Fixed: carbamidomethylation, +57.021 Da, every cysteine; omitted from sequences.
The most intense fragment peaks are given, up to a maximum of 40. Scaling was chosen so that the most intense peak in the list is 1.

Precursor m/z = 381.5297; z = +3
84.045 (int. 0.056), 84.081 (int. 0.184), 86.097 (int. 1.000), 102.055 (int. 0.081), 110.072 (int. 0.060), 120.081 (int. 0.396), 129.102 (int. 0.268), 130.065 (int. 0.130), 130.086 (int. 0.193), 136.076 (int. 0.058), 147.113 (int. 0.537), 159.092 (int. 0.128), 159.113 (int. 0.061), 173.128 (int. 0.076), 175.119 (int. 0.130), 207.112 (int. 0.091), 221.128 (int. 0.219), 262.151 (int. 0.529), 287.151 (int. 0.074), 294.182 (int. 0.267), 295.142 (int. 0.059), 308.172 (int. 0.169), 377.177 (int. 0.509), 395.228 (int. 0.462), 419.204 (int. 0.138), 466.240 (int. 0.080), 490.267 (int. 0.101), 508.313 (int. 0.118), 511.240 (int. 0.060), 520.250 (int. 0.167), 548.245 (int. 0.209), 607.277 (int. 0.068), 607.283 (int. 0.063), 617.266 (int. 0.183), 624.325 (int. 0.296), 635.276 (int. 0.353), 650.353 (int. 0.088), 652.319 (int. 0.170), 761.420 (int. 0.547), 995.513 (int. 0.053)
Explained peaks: 147.113 is y(1); 294.182 is y(2); 395.228 is y(3); 508.313 is y(4); 995.513 is y(8); 419.204 is b(3); 548.245 is b(4); 635.276 is b(5); 129.102 is y(1)-H2O; 130.086 is y(1)-NH3; 287.151 is b(2)-NH3; 617.266 is b(5)-H2O; 520.250 is a(4); 607.283 is a(5); 84.045 is immonium E-H2O; 84.081 is immonium K-NH3; 86.097 is immonium L/I; 102.055 is immonium E; 120.081 is immonium F
Best candidate: FRDESLTFK - 99%
Formula: C52H79N13O16
Error: -8.3 ppm
Bond coverage: 7 of 8
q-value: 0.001
Source protein: ABC transporter E family member 2 (ABCE2, Q8LPJ4)
Stretches of unproven order: R2-D3

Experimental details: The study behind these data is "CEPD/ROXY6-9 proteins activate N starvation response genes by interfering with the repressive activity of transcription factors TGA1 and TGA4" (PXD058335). Sample: Arabidopsis thaliana. Experimental condition: strain: Col-0; material: root; treatment: biotin 150 µM, 1 h; extract: streptavidin pull-down of biotinylated proteins. Cleavage enzyme: trypsin. Spectra were acquired on Q Exactive HF. These are deconvoluted peaks, so an ion of higher charge, the precursor included, can appear at its 1+ m/z.